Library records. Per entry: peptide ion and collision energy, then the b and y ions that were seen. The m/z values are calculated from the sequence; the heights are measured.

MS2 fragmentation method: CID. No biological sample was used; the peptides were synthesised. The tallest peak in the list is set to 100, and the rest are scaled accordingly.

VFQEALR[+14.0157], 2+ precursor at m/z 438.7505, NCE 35
189.135   8 <y1>
247.144   39 <b2>
302.219   8 <y2>
315.682   38 <y5^2>
373.256   14 <y3>
375.203   19 <b3>
389.216   18 <y6^2>
502.298   35 <y4>
504.245   9 <b4>
575.282   5 <b5>
630.357   100 <y5>
688.366   5 <b6>
777.425   5 <y6>

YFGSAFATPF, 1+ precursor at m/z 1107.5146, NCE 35
526.230   5 <b5>
582.292   5 <y5>
653.329   2 <y6>
673.298   12 <b6>
744.335   20 <b7>
797.383   2 <y8>
845.383   100 <b8>
942.436   5 <b9>

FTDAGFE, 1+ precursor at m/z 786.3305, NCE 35
249.123   2 <b2>
295.129   4 <y2>
352.150   3 <y3>
364.150   9 <b3>
423.187   12 <y4>
435.187   15 <b4>
492.209   24 <b5>
538.214   12 <y5>
639.262   100 <y6>

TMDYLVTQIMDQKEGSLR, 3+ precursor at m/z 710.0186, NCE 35
233.095   4 <b2>
288.203   1 <y2>
348.122   4 <b3>
409.230   2 <y7^2>
432.257   2 <y4>
466.743   15 <y8^2>
511.186   3 <b4>
532.264   7 <y9^2>
561.299   3 <y5>
588.806   3 <y10^2>
624.270   4 <b5>
652.835   5 <y11^2>
689.394   4 <y6>
703.359   11 <y12^2>
723.338   3 <b6>
752.893   27 <y13^2>
809.435   19 <y14^2>
817.453   3 <y7>
824.386   1 <b7>
848.900   2 <b14^2>
877.410   2 <b15^2>
890.967   16 <y15^2>
948.480   100 <y16^2>
952.444   2 <b8>
977.468   2 <b17^2>
1014.000   2 <y17^2>
1063.520   1 <y9>
1065.529   3 <b9>
1196.569   3 <b10>

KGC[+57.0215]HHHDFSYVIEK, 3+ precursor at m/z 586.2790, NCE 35
276.155   7 <y2>
346.154   1 <b3>
379.169   22 <b6^2>
389.239   6 <y3>
436.683   26 <b7^2>
443.239   1 <y7^2>
483.213   17 <b4>
488.308   4 <y4>
500.753   1 <y8^2>
510.217   14 <b8^2>
553.733   5 <b9^2>
569.282   50 <y9^2>
620.272   34 <b5>
635.265   14 <b10^2>
637.812   22 <y10^2>
651.371   6 <y5>
684.799   48 <b11^2>
706.341   9 <y11^2>
738.403   14 <y6>
741.341   43 <b12^2>
757.331   2 <b6>
786.357   8 <y12^2>
805.862   53 <b13^2>
814.867   100 <y13^2>
872.358   1 <b7>
885.472   33 <y7>
1000.499   35 <y8>
1137.557   5 <y9>
1274.616   1 <y10>

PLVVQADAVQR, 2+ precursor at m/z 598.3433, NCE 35
175.119   1 <y1>
211.144   39 <b2>
303.178   8 <y2>
310.213   52 <b3>
330.177   2 <y6^2>
394.206   2 <y7^2>
402.246   10 <y3>
409.281   29 <b4>
443.741   5 <y8^2>
473.283   25 <y4>
493.275   21 <y9^2>
537.340   24 <b5>
549.817   5 <y10^2>
588.310   48 <y5>
608.377   11 <b6>
659.347   59 <y6>
723.404   16 <b7>
787.406   100 <y7>
794.441   6 <b8>
886.474   91 <y8>
893.509   9 <b9>
985.543   61 <y9>
1021.568   7 <b10>
1098.627   3 <y10>

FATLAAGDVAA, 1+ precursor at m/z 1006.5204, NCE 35
503.246   5 <y6>
504.282   3 <b5>
574.283   4 <y7>
575.319   5 <b6>
632.340   4 <b7>
687.367   3 <y8>
747.367   25 <b8>
788.415   4 <y9>
846.436   100 <b9>
859.452   3 <y10>
917.473   75 <b10>

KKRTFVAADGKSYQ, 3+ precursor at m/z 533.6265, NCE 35
310.140   6 <y2>
331.211   4 <b5^2>
380.745   54 <b6^2>
384.680   6 <y7^2>
397.172   3 <y3>
413.298   3 <b3>
416.264   76 <b7^2>
420.198   8 <y8^2>
451.782   84 <b8^2>
469.733   5 <y9^2>
509.296   59 <b9^2>
514.346   7 <b4>
525.267   25 <y4>
537.806   3 <b10^2>
582.288   38 <y5>
601.854   19 <b11^2>
645.370   16 <b12^2>
661.414   4 <b5>
671.841   14 <y12^2>
697.315   59 <y6>
726.902   100 <b13^2>
735.889   72 <y13^2>
760.483   15 <b6>
768.352   54 <y7>
831.520   6 <b7>
839.389   38 <y8>
902.557   2 <b8>
938.458   3 <y9>

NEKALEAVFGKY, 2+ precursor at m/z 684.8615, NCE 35
244.093   2 <b2>
310.176   15 <y2>
342.689   2 <y6^2>
343.179   1 <b6^2>
367.198   20 <y3>
372.188   11 <b3>
407.211   2 <y7^2>
428.232   3 <b8^2>
443.225   20 <b4>
463.753   2 <y8^2>
499.271   3 <y9^2>
501.766   4 <b9^2>
514.266   68 <y4>
530.277   3 <b10^2>
556.309   33 <b5>
563.319   27 <y10^2>
594.325   38 <b11^2>
613.334   25 <y5>
627.840   27 <y11^2>
756.389   26 <b7>
813.414   39 <y7>
855.457   100 <b8>
926.498   48 <y8>
997.535   57 <y9>
1002.525   86 <b9>
1059.547   58 <b10>
1125.630   4 <y10>
1187.642   17 <b11>

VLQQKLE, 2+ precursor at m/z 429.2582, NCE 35
148.060   12 <y1>
213.160   45 <b2>
261.145   5 <y2>
323.182   52 <y5^2>
341.218   24 <b3>
355.732   10 <b6^2>
379.724   54 <y6^2>
389.239   9 <y3>
469.277   4 <b4>
517.298   34 <y4>
597.372   6 <b5>
645.357   100 <y5>
710.456   27 <b6>
758.441   10 <y6>

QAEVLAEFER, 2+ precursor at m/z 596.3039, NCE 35
175.119   2 <y1>
200.103   4 <b2>
304.162   6 <y2>
329.146   12 <b3>
382.701   1 <y6^2>
428.214   10 <b4>
432.235   6 <y7^2>
451.230   45 <y3>
496.756   10 <y8^2>
532.275   2 <y9^2>
541.298   13 <b5>
580.273   55 <y4>
612.335   6 <b6>
651.310   100 <y5>
741.378   5 <b7>
764.394   76 <y6>
863.462   20 <y7>
888.446   2 <b8>
992.505   21 <y8>
1017.489   4 <b9>
1063.542   2 <y9>

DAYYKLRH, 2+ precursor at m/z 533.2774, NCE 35
156.077   9 <y1>
187.071   4 <b2>
277.182   4 <y4^2>
312.178   17 <y2>
350.135   32 <b3>
358.714   19 <y5^2>
425.262   53 <y3>
440.245   77 <y6^2>
455.743   15 <b7^2>
475.764   100 <y7^2>
513.198   6 <b4>
553.357   57 <y4>
716.420   62 <y5>
754.377   9 <b6>
879.484   9 <y6>
910.478   57 <b7>